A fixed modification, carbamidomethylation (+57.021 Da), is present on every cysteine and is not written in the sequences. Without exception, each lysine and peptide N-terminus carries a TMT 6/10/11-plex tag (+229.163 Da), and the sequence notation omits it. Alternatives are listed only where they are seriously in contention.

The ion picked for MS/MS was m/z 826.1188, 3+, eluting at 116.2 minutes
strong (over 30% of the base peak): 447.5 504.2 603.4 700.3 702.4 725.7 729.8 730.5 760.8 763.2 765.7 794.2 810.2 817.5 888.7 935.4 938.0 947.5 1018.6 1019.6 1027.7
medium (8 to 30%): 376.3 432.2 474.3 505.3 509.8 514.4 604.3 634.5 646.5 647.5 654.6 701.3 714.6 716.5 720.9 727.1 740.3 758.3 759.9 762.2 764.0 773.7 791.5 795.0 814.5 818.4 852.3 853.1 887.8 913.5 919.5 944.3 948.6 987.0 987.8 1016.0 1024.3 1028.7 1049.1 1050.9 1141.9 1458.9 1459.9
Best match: FGVNYHAPGYNPLN[Deamidated]VVQK
Reliability: confident, 99%
Runners-up: nothing close
Formula: C110[13C]8H176N26[15N]2O30
Calculated mass: 2475.3316 Da
Error: +1.2 ppm
Backbone bonds with an ion: 11 of 17
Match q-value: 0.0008
Identified fragments:
725.7  b11 2+
1018.6  b7
1027.7  y7
729.8  y11 2+
765.7  y12 2+
817.5  y5
947.5  b6
504.2  y2
603.4  y3
702.4  y4
810.2  b5
509.8  b7 2+
1028.7  y7 13C
948.6  b6 13C
376.3  y1
887.8  b14 2+
987.0  b16 2+
773.7  b12 2+
1458.9  y11
818.4  y5 13C
913.5  y6-NH3
1141.9  y8
1050.9  y17 2+ or b17 2+
604.3  y3 13C
514.4  y7 2+
474.3  b6 2+
919.5  a6
716.5  b11-H2O 2+
1459.9  y11 13C

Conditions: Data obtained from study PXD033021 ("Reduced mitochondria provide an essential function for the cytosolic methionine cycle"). Source species: Paratrimastix pyriformis. Recorded for this sample: material: cells; tmt channels: differential centrifugation subcellular fractions (LOPIT). Digestion of the proteins employed trypsin. Fragmentation was carried out by CID, with Orbitrap Fusion as the instrument. Low-resolution MS/MS; allow 0.5 m/z on fragment masses.